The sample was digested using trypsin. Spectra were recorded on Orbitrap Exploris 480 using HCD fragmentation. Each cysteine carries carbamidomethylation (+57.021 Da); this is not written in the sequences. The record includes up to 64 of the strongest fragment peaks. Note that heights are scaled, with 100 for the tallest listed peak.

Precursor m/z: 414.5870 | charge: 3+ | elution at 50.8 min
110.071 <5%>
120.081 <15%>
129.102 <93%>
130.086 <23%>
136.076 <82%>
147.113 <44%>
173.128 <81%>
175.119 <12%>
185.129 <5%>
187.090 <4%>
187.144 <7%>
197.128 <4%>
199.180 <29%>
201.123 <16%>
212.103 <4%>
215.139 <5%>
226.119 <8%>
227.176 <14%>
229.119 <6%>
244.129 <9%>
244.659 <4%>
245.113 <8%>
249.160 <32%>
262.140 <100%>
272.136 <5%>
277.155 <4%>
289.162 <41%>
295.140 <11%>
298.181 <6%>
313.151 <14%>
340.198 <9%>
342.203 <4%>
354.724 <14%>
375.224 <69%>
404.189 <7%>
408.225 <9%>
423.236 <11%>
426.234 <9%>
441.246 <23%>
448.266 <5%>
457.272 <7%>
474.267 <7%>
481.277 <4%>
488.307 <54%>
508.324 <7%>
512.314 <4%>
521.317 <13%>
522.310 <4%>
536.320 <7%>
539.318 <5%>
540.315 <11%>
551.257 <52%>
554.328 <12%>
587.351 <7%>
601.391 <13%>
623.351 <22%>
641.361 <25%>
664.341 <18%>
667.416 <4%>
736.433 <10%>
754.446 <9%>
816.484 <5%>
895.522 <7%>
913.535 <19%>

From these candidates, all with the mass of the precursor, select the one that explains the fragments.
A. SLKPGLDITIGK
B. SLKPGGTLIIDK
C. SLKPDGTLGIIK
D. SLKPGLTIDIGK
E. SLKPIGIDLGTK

(B)
The matched b and y ions number 6 for A, 14 for B, 7 for C, 6 for D and 6 for E.

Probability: 99%
Ions assigned: y2 262.140 | y1-H2O 129.102 | a2 173.128 | y3 375.224 | y4 488.307 | y1 147.113 | int. LI-CO 199.180 | b7 641.361 | y1-NH3 130.086 | b7-H2O 623.351 | y9 913.535 | b2 201.123 | int. LI 227.176 | int. PGGT 313.151 | y5 601.391 | y10^2 521.317 | b6 540.315 | b8-H2O 736.433 | int. KPGG 340.198 | y2-H2O 244.129 | int. PGGTL 426.234 | b8 754.446 | y2-NH3 245.113 | y9^2 457.272 | y9-H2O 895.522 | int. TL-CO 187.144 | int. ID 229.119 | b11-H2O^2 539.318 | y8 816.484 | y9-H2O^2 448.266 | int. TL 215.139 | int. PGG 212.103 | y10-H2O^2 512.314 | y4^2 244.659 | int. IID 342.203 | int. TL-H2O 197.128